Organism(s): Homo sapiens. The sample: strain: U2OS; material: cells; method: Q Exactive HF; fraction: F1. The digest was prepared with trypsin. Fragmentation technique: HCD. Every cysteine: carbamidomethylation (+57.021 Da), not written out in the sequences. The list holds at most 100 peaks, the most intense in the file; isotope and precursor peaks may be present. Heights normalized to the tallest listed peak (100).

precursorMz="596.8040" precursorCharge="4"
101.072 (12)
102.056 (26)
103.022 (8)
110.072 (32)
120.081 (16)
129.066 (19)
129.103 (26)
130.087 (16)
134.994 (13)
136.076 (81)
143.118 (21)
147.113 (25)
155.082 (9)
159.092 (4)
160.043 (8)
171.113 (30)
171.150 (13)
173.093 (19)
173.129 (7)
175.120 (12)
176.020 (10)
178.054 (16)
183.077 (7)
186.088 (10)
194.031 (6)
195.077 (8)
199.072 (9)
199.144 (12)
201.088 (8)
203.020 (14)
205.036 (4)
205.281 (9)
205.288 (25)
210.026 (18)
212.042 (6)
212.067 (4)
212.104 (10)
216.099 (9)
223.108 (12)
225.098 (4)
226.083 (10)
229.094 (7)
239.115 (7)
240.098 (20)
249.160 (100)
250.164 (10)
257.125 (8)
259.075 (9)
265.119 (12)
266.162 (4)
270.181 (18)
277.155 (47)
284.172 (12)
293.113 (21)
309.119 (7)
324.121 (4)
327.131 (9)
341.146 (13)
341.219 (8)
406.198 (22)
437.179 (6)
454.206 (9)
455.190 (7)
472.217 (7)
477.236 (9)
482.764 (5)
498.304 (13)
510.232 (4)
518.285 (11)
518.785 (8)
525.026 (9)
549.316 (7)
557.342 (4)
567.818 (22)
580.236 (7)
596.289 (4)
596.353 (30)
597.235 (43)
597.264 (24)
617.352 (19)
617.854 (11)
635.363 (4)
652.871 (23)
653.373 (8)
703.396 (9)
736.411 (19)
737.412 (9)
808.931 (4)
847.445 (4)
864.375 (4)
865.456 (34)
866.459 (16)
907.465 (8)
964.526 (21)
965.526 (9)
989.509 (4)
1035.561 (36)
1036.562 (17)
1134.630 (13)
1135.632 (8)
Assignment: IYEAGSENNTAVVAVETHTIHK via the M+1 peak
Posterior probability: 0.90
Mods: none | Chemical formula: C103H163N29O36 | Calculated mass: 2382.1816 Da | Bonds covered: 16 of 21 | Organism: Homo sapiens | Observed mass: 2383.187 Da (M+1 peak)
Peak assignments: y1 147.11; y2 284.17; y4 498.30; y5 635.36; y6 736.41; y7 865.46; y8 964.53; y8 2+ 482.76; y9 1035.56; y9 2+ 518.29; y10 1134.63; y10 2+ 567.82; y11 2+ 617.35; y12 2+ 652.87; y13 2+ 703.40; y19 2+ 989.51; b2 277.16; b3 406.20; b4 477.24; b8 864.38; y1-H2O 129.10; y1-NH3 130.09; y2-H2O 266.16; y7-H2O 847.45; y15-NH3 2+ 808.93; a2 249.16; AG-CO internal 101.07; AG internal 129.07; AV-CO internal 143.12; TA-H2O internal 155.08; AV internal 171.11; VV-CO internal 171.15; TA internal 173.09; EA-H2O internal 183.08; VV internal 199.14; EA internal 201.09; NT internal 216.10; NN internal 229.09; TH internal 239.12; YE-CO internal 265.12; AVV internal 270.18; YE internal 293.11; AVVA internal 341.22; E immonium 102.06; H immonium 110.07; Y immonium 136.08; a2 13C 250.16; y9 2+ 13C 518.79; y11 2+ 13C 617.85; y12 2+ 13C 653.37; y6 13C 737.41; y7 13C 866.46; y8 13C 965.53; y9 13C 1036.56; y10 13C 1135.63